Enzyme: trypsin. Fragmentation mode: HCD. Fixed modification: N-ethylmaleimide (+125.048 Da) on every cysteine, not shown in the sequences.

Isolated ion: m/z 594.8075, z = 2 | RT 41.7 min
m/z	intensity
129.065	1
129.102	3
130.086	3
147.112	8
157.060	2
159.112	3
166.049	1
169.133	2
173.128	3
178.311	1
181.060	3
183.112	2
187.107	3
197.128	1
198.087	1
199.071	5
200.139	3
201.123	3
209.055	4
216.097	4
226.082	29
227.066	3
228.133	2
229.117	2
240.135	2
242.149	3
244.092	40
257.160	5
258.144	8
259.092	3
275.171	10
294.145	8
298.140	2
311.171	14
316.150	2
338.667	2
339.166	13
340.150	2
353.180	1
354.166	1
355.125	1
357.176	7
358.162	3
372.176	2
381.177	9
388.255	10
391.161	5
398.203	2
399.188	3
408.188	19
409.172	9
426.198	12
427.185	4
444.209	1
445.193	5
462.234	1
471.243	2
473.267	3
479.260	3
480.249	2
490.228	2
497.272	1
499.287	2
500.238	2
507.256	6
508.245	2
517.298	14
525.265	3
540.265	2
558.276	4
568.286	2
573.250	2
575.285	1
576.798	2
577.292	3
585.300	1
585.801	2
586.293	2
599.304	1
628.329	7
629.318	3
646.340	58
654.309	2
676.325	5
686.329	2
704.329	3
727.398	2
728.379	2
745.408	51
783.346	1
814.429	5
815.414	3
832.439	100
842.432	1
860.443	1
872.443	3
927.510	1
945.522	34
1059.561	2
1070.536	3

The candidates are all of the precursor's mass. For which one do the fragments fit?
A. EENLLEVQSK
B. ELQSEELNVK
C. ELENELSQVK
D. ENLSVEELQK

Answer: D (ENLSVEELQK). b and y ions matched in the spectrum: 4 for A, 2 for B, 3 for C and 13 for D.

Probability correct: 99%
Matched peaks: 147.11 y1 | 275.17 y2 | 388.26 y3 | 517.30 y4 | 646.34 y5 | 745.41 y6 | 832.44 y7 | 945.52 y8 | 473.27 y8^2 | 1059.56 y9 | 244.09 b2 | 357.18 b3 | 444.21 b4 | 129.10 y1-18 | 130.09 y1-17 | 257.16 y2-18 | 258.14 y2-17 | 499.29 y4-18 | 628.33 y5-18 | 629.32 y5-17 | 727.40 y6-18 | 728.38 y6-17 | 814.43 y7-18 | 815.41 y7-17 | 927.51 y8-18 | 226.08 b2-18 | 227.07 b2-17 | 339.17 b3-18 | 340.15 b3-17 | 426.20 b4-18 | 427.19 b4-17 | 525.27 b5-18 | 654.31 b6-18 | 783.35 b7-18 | 216.10 a2 | 585.80 parent-18^2 | 586.29 parent-17^2 | 159.11 int(SV-28) | 173.13 int(LS-28) | 183.11 int(LS-18) | 187.11 int(SV) | 200.14 int(NL-28) | 201.12 int(LS) | 228.13 int(NL) | 229.12 int(VE) | 242.15 int(LQ) | 259.09 int(EE) | 298.14 int(SVE-18) | 316.15 int(SVE) | 354.17 int(EEL-18) | 358.16 int(VEE) | 372.18 int(EEL) | 445.19 int(SVEE) | 471.24 int(VEEL) | 500.24 int(EELQ)